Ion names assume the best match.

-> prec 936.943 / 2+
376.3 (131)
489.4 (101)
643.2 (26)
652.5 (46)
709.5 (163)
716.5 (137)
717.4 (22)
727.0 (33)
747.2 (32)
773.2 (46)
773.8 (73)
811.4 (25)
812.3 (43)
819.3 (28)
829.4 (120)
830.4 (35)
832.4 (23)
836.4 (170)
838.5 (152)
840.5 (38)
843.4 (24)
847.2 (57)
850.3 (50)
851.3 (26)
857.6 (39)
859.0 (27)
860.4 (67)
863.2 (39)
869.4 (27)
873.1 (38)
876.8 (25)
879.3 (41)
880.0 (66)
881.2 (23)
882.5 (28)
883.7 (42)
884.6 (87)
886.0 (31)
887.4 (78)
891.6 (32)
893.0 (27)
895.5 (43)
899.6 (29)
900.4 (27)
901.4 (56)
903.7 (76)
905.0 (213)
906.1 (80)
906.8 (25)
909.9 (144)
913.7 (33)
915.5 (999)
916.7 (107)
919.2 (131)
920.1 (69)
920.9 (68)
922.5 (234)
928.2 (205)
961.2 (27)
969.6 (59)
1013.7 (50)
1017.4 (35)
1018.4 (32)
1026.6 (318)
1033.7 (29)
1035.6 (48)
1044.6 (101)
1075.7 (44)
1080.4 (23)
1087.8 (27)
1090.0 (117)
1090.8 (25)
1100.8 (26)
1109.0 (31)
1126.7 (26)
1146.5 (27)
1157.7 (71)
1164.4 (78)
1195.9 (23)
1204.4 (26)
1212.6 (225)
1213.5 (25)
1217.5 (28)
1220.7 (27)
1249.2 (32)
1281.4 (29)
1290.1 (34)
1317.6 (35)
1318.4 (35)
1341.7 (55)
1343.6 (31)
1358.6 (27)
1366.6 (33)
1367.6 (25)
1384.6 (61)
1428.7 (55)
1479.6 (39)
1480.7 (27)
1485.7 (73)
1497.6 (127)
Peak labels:
376.3 → y1
489.4 → y2
643.2 → b6-H2O
652.5 → y3
709.5 → y4
819.3 → a7
829.4 → b7-H2O
836.4 → y12²⁺
838.5 → y5
887.4 → b8-NH3
928.2 → parent-H2O²⁺
969.6 → y6
1017.4 → b9-H2O
1026.6 → y7
1035.6 → b9
1146.5 → b10-H2O
1204.4 → b11-NH3
1212.6 → y8
1213.5 → y8+i
1341.7 → y9
1366.6 → b12-H2O
1384.6 → b12
1428.7 → y10
1479.6 → b13-H2O
1485.7 → y11
1497.6 → b13
Proposed peptide: NSWGSEWGMEGYIK(tmt) (prob. 0.99)
Molecular formula: C82[13C]4H122N19[15N]O25S | Calculated monoisotopic mass: 1871.8715 Da | Matched intensity: 34% | Backbone bonds with an ion: 12 of 13 | From protein: Procathepsin L (Ctsl, P06797) | Taxon: Mus musculus | Precursor neutral mass: 1871.871 Da | Stretches of unproven order: N1-S2

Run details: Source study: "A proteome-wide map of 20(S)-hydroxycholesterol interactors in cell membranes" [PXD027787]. The biological material was derived from Mus musculus. Recorded for this sample: strain: NIH3T3; material: cell lysate; extract: biotinylated 20(S)-hydroxycholesterol probe pulldown; method: TMT6plex labelling, real-time search. The enzyme used for digestion was trypsin. These are CID spectra. MS2 resolution: low (0.5 m/z tolerance).